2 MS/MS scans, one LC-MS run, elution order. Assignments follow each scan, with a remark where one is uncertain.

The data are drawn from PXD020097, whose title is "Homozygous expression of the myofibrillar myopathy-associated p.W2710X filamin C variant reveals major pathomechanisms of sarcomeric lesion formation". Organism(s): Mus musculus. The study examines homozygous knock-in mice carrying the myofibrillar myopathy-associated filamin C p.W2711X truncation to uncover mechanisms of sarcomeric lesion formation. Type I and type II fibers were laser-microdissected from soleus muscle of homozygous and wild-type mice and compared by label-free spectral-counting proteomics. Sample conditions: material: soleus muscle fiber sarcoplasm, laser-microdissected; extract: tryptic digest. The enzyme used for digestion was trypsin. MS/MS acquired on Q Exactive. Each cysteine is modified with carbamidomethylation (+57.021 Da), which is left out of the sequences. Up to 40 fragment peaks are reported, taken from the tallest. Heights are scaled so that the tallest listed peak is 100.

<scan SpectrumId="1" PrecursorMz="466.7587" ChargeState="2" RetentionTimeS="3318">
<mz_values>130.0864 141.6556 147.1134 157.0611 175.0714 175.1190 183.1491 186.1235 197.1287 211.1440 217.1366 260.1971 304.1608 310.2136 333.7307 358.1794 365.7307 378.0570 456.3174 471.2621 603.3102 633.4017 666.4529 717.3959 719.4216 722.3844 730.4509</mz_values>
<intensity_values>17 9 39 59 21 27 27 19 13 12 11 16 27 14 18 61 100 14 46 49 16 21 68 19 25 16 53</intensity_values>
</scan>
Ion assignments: no ion series assigned
Candidate sequences: unassigned

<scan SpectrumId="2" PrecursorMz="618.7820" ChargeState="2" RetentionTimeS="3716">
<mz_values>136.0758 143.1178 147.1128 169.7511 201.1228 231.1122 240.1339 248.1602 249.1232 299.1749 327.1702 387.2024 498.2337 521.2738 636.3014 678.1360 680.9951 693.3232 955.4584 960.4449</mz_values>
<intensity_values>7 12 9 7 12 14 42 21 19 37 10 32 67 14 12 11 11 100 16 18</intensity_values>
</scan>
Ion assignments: no ion series assigned
Candidate sequences: unassigned